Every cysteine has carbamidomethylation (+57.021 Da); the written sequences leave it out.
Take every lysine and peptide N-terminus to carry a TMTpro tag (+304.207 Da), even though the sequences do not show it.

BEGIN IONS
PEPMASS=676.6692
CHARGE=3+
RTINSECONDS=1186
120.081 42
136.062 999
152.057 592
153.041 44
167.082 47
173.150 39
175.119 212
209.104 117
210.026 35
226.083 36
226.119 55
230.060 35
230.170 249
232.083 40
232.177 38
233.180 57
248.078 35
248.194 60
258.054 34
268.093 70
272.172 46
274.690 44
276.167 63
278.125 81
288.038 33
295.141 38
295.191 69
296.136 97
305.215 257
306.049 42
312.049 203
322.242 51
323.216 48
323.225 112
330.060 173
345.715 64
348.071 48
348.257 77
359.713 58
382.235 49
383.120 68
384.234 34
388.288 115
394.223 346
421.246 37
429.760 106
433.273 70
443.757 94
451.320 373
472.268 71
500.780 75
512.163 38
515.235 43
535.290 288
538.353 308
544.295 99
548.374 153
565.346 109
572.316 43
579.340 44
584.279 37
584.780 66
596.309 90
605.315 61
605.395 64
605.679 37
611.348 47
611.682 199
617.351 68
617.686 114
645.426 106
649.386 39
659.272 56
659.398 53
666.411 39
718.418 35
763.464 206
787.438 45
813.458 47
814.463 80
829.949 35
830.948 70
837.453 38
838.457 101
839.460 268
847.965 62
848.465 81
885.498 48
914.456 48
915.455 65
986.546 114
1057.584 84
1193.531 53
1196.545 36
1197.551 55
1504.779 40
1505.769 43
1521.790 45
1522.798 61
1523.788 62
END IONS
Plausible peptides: {"QRES(+79.97)VGGS(+79.97)PQSK": "confident, 99%"}
PTMs: phosphorylation on S4 and phosphorylation on S8; Elemental formula: C66[13C]14H138N20[15N]4O32P2; Theoretical neutral mass: 2026.9735 Da; Intensity explained: 22%; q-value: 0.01; Protein match: Dematin (Dmtn, Q9WV69); Residues: 149-160; Observed mass: 2026.986 Da; Stretches of unproven order: S4-S8
Peaks accounted for: 451.320 -> y1; 394.223 -> b4-H3PO4(2+); 538.353 -> y2; 305.215 -> cleaved tag; 763.464 -> y4; 443.757 -> b5-H3PO4(2+); 500.780 -> b7-H3PO4(2+); 472.268 -> b6-H3PO4(2+); 433.273 -> b1; 295.191 -> b2(2+); 359.713 -> b3(2+); 382.235 -> y4(2+); 787.438 -> b4-H3PO4; 666.411 -> y3; 649.386 -> y3-NH3; 584.279 -> b8-H3PO4(2+); 718.418 -> b3

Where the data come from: Biological source: Mus musculus. Sample details: run type: fraction series; material: leukemia cells from xenograft; health: CRLF2-rearranged Ph-like B-cell acute lymphoblastic leukemia; treatment: ruxolitinib in vivo; extract: TiO2 phosphopeptide enrichment; mixed channels: ruxolitinib 0, 3, 7, 28, 56 days in two xenograft models; fraction: 12. The protease used was trypsin. Tandem mass spectra were obtained on Q Exactive HF by means of HCD fragmentation.